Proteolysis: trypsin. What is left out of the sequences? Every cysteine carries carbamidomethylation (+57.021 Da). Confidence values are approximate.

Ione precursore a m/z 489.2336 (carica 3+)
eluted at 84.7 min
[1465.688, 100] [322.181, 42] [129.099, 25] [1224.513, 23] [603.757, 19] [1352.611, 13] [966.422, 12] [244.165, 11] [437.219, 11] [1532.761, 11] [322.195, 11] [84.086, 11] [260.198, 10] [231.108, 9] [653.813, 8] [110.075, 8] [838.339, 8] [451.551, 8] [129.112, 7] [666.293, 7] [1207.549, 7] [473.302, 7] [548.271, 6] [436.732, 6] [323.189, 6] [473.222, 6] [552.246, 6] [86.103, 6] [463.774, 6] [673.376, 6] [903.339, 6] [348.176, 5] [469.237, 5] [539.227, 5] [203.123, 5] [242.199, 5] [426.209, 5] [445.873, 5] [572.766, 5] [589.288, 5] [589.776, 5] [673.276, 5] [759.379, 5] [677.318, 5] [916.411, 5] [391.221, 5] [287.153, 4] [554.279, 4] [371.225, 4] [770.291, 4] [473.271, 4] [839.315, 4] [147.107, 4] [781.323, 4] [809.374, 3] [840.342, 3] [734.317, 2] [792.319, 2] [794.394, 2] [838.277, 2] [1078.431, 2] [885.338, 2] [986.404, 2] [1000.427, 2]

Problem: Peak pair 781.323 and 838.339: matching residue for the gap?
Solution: They sit 57.016 apart, and that matches glycine (G) (residue mass 57.021).

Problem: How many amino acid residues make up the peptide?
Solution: 12 residues in total.

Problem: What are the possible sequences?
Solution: LKEEKGDNDN[Deamidated]FR
Certainty: 0.99

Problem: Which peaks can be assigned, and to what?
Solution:
y2+ 322.18
y3+ 437.22
y4+ 552.25
y5+ 666.29
y6+ 781.32
y7+ 838.34
y8+ 966.42
y10+ 1224.51
y11+ 1352.61
b3+ 371.23
b10++ 572.77
y9-NH3+ 1078.43
y9-H2O++ 539.23
y10-H2O++ 603.76

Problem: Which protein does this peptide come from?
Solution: Urease subunit beta (ureB, P69996, Helicobacter pylori), residues 390 to 401.